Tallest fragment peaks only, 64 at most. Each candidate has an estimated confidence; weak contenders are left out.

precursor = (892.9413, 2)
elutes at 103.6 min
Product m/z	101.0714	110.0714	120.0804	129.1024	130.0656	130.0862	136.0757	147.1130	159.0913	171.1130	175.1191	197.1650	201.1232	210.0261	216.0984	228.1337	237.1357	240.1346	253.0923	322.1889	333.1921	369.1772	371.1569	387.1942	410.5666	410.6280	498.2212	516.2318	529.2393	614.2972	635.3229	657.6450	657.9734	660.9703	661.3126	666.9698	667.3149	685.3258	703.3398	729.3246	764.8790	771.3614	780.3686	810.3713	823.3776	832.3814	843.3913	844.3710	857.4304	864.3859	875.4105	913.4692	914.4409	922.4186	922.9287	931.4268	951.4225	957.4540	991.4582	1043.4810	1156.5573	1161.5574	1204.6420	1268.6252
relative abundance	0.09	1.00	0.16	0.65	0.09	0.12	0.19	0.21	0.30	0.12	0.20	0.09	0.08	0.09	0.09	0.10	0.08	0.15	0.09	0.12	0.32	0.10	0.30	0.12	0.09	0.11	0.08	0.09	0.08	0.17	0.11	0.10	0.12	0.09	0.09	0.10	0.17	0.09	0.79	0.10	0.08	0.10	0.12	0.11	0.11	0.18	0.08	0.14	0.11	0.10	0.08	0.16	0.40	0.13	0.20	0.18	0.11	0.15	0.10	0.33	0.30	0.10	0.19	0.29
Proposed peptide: GTVEELIEGKDYEFR (near certain, 99%)
Mods: none
Monoisotopic mass: 1783.8628 Da
Neutral mass: 1783.868 Da
Order not shown by the fragments: G1-E4, Y12-E13
Identified fragments: y7 (914.4409), y8 (1043.4810), y9 (1156.5573), y1 (175.1191), immonium Y (136.0757), y4 (614.2972), immonium F (120.0804), b3-18 (240.1346), y2 (322.1889), b4 (387.1942), y6 (857.4304), y10^2 (635.3229), y5 (729.3246), b4-18 (369.1772), b5 (516.2318), b5-18 (498.2212)

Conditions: The sample is from Dreissena rostriformis bugensis. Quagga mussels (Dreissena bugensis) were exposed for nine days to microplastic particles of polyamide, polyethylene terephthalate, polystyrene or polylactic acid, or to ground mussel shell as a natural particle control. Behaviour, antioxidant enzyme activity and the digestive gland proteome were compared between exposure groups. Cleaved with trypsin. Spectrometer: Q Exactive HF-X.